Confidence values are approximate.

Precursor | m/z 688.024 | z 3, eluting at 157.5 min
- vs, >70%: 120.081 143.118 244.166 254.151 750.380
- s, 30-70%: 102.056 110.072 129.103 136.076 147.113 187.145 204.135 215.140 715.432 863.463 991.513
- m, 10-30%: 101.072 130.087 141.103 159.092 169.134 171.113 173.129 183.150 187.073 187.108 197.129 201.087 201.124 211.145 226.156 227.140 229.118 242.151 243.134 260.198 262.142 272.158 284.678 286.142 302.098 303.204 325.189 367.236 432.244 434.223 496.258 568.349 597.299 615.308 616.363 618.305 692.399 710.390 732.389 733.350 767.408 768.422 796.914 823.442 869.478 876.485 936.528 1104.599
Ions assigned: 147.113 = y1+, 204.135 = y2+, 303.204 = y3+, 432.244 = y4+, 750.380 = y7+, 863.463 = y8+, 215.140 = b2+, 272.158 = b3+, 615.308 = b7+, 129.103 = y1-H2O+, 130.087 = y1-NH3+, 187.108 = y2-NH3+, 733.350 = y7-NH3+, 197.129 = b2-H2O+, 254.151 = b3-H2O+, 597.299 = b7-H2O+, 710.390 = b8-H2O+, 767.408 = b9-H2O+, 187.145 = a2+, 244.166 = a3+, 143.118 = internal LG-CO, 171.113 = internal LG, 187.073 = internal GE, 201.124 = internal LD-CO, 229.118 = internal LD, 242.151 = internal ALG, 243.134 = internal EI, 286.142 = internal GLD, 302.098 = internal DGE, 101.072 = immonium Q, 102.056 = immonium E, 120.081 = immonium F
Ranking: {"TLGGSQALGLDGEIGNFEVGK": "90%"}
Modified residues: none | Formula: C89H144N24O32 | Calculated monoisotopic mass: 2061.0378 Da | Bond coverage: 9 of 20 | Protein match: Guanine deaminase (GDA, Q9Y2T3) | Organism: Homo sapiens | Stretches of unproven order: T1-L2, G4-A7, L8-E13, G15-F17

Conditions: Sample from Homo sapiens. Sample conditions: method: Q Exactive, LC-MS/MS. Tandem mass spectra were obtained by HCD.